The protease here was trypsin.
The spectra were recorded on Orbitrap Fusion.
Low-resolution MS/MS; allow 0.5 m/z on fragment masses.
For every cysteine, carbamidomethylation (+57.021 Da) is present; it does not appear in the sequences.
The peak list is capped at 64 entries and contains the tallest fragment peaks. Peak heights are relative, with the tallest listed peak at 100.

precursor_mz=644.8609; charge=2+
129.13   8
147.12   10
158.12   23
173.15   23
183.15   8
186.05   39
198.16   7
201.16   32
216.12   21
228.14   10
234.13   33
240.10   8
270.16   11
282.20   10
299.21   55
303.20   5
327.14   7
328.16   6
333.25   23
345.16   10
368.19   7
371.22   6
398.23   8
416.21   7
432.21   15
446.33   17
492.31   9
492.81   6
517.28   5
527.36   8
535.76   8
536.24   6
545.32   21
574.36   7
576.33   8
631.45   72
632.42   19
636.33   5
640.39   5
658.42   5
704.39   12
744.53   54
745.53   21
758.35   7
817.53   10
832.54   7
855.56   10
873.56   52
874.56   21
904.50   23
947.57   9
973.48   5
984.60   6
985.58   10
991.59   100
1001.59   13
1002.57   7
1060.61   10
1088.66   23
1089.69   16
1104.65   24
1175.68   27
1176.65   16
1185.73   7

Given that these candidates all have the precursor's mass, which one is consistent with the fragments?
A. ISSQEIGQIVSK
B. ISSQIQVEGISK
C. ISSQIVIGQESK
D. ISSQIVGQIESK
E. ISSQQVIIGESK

ISSQEIGQIVSK, choice A. Looking at matched b and y ions, we get 15 for A, 9 for B, 8 for C, 8 for D and 9 for E.

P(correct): 0.99
Peaks accounted for: 147.12 y1; 234.13 y2; 333.25 y3; 446.33 y4; 574.36 y5; 631.45 y6; 744.53 y7; 873.56 y8; 1001.59 y9; 1088.66 y10; 1175.68 y11; 201.16 b2; 416.21 b4; 545.32 b5; 658.42 b6; 129.13 y1-H2O; 216.12 y2-H2O; 855.56 y8-H2O; 984.60 y9-NH3; 492.31 y9-H2O(2+); 183.15 b2-H2O; 270.16 b3-H2O; 398.23 b4-H2O; 527.36 b5-H2O; 640.39 b6-H2O; 173.15 a2; 517.28 a5; 632.42 y6 M+1; 745.53 y7 M+1; 874.56 y8 M+1; 1002.57 y9 M+1; 1089.69 y10 M+1; 1176.65 y11 M+1